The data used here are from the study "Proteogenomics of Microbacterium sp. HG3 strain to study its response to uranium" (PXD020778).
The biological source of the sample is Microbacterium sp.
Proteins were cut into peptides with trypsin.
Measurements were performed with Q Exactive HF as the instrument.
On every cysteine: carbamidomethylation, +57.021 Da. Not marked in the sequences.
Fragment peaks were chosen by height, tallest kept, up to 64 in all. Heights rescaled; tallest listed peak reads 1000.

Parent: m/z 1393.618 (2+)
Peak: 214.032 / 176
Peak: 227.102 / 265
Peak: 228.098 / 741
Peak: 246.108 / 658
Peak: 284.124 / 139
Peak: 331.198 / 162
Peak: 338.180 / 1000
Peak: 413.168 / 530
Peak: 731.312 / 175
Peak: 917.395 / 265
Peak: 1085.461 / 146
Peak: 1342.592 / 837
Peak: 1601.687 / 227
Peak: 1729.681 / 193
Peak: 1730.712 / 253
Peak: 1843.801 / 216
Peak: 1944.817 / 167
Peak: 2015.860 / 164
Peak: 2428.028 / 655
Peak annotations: no ion series assigned
ID: no confident match
Observed mass: 2785.221 Da